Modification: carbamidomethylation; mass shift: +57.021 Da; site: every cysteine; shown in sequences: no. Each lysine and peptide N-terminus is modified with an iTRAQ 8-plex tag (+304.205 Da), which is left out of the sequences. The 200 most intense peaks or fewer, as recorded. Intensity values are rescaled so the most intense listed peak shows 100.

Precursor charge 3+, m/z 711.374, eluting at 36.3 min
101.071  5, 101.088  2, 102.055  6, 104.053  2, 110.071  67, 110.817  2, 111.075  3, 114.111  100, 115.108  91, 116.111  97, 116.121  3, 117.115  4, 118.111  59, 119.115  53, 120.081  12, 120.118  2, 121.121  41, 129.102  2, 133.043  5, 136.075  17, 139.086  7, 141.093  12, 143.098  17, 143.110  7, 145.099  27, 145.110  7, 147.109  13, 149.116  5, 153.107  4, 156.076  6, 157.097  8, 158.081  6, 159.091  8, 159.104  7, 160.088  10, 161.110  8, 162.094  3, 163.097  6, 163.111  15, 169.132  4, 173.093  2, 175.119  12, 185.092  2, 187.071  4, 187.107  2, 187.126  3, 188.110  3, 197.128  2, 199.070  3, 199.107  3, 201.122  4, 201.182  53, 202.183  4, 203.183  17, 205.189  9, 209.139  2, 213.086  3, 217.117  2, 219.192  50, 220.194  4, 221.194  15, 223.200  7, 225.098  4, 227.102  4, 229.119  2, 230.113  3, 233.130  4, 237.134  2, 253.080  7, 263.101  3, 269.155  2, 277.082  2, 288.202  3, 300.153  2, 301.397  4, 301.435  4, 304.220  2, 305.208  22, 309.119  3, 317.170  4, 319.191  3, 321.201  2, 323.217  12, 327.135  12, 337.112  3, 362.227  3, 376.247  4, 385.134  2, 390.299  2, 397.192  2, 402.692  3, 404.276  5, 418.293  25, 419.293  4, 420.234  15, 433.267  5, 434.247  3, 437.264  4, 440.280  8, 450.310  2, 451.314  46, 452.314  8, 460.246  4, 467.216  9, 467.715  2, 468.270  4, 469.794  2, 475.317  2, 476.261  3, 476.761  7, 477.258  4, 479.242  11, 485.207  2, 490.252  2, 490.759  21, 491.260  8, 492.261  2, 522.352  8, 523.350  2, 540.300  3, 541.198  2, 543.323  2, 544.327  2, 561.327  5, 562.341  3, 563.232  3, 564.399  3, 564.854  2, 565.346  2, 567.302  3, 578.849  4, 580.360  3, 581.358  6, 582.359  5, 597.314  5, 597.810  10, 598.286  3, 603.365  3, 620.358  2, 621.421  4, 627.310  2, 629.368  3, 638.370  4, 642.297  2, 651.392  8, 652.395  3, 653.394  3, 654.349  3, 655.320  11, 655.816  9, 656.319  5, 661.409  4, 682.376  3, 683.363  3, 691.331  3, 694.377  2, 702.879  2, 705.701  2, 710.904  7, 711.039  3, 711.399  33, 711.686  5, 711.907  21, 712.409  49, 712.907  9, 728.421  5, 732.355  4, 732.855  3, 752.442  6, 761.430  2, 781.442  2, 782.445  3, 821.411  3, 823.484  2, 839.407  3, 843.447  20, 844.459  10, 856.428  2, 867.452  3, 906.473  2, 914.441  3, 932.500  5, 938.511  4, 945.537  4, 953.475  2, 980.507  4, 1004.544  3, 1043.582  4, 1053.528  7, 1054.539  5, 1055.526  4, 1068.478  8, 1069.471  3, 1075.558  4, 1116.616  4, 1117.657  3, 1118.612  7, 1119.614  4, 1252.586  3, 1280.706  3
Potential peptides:
1) IYFDHVDDATEAK (confidence 99%)
Modified residues: only the fixed ones
Chemical formula: C82[13C]14H146N22[15N]2O30
Theoretical neutral mass: 2131.1047 Da
Bond coverage: 12 of 12
Measured neutral mass: 2131.100 Da
Residues whose order the peaks leave open: none
Peaks accounted for: [(451.314, "y1"), (522.352, "y2"), (651.392, "y3"), (752.442, "y4"), (823.484, "y5"), (938.511, "y6"), (1053.528, "y7"), (418.293, "b1"), (581.358, "b2"), (728.421, "b3"), (843.447, "b4"), (980.507, "b5"), (490.759, "b5^2"), (540.300, "b6^2"), (597.810, "b7^2"), (655.320, "b8^2"), (732.355, "b10-H2O^2"), (390.299, "a1"), (705.701, "precursor-NH3^3"), (102.055, "imm. E"), (110.071, "imm. H"), (136.075, "imm. Y"), (305.208, "tag ion"), (114.111, "tag reporter"), (115.108, "tag reporter"), (116.111, "tag reporter"), (116.121, "tag reporter"), (117.115, "tag reporter"), (118.111, "tag reporter"), (119.115, "tag reporter"), (120.118, "tag reporter"), (121.121, "tag reporter"), (111.075, "imm. H+i"), (419.293, "b1+i"), (452.314, "y1+i"), (491.260, "b5^2+i"), (582.359, "b2+i"), (652.395, "y3+i"), (653.394, "y3+2i"), (655.816, "b8^2+i"), (656.319, "b8^2+2i"), (732.855, "b10-H2O^2+i"), (1054.539, "y7+i")]

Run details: The sample was sourced from Penaeus vannamei. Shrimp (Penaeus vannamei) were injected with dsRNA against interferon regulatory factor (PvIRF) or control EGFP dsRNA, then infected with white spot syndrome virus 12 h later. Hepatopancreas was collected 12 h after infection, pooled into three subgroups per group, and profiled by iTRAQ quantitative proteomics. Proteolytic enzyme: trypsin. For these measurements the instrument was Q Exactive HF.